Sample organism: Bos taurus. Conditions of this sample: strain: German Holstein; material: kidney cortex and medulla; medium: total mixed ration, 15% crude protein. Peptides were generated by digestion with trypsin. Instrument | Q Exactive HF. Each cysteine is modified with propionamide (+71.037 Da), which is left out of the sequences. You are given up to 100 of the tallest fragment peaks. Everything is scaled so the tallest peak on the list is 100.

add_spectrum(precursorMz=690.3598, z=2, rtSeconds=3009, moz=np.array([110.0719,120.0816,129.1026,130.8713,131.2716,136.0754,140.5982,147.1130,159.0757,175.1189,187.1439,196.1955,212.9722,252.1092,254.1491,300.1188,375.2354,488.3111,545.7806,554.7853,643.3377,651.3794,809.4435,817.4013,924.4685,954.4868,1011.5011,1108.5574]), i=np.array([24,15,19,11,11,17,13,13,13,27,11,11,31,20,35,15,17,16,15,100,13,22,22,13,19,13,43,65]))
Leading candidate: GTLPSDSAYLVTR
Match confidence: 0.99
Organism: Bos taurus | Residues the ladder does not order: G1-T2, S7-A8, V11-T12
Fragment ions: 136.0754 immonium Y | 159.0757 b2 | 175.1189 y1 | 254.1491 b3-H2O | 300.1188 int(PSD) | 375.2354 y3 | 488.3111 y4 | 545.7806 y10-H2O++ | 554.7853 y10++ | 651.3794 y5 | 809.4435 y7 | 924.4685 y8 | 1011.5011 y9 | 1108.5574 y10